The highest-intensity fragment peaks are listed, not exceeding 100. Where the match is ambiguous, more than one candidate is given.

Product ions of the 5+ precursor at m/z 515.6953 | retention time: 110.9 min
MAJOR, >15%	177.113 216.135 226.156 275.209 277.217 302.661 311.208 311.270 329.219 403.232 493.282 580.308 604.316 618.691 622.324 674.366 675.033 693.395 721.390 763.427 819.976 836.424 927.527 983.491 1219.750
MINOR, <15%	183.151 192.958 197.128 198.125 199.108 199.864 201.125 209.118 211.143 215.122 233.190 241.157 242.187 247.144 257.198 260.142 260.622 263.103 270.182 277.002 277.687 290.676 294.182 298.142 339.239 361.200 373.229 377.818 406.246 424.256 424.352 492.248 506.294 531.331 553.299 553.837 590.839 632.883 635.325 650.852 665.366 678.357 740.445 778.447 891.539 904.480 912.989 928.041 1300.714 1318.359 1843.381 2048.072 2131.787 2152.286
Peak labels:
* 622.32 = y5
* 493.28 = y4
* 226.16 = PK internal
* 216.14 = b2
* 329.22 = b3
* 604.32 = y5-18
* 311.21 = b3-18
* 721.39 = y6
* 275.21 = y2
* 836.42 = y7
* 674.37 = y17(3+)
* 983.49 = y8
* 927.53 = b16(2+)
* 618.69 = b16(3+)
* 302.66 = y5-18(2+)
* 1219.75 = b11
* 361.20 = y6(2+)
* 665.37 = PKPVQD internal
* 678.36 = y11(2+)
* 492.25 = y8(2+)
* 531.33 = b14(3+)
* 912.99 = y15(2+)
* 553.84 = b10(2+)
* 406.25 = y3
* 339.24 = KLP internal
* 247.14 = y4(2+)
* 373.23 = IKM internal
* 553.30 = PVQDL internal
* 198.13 = b2-18
* 263.10 = FD internal
* 260.14 = KM internal
* 904.48 = y15-17(2+)
* 199.11 = b2-17
* 257.20 = y2-18
* 242.19 = KL internal
* 197.13 = PV internal
* 277.69 = b5(2+)
* 211.14 = LP internal
* 183.15 = LP-28 internal
Match: SKLPKPVQDLIKMIFDVESMKK - 99%
Modifications: none; Elemental formula: C117H200N28O32S2; Explained intensity: 60%; Bond coverage: 13 of 21; Source protein: Poly [ADP-ribose] polymerase 1 (PARP1, P09874); Protein positions: 663-684; Taxon: Homo sapiens; Observed mass: 2573.440 Da; Stretches of unproven order: S1-K2, P4-K5, P6-V7, Q8-L10, K12-I14

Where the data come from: Biological source: Homo sapiens. Conditions of this sample: treatment: SP1 motif DNA; method: label-free; reduction/alkylation: DTT and iodoacetamide. Proteins were digested with trypsin. Fragment ions were generated by HCD.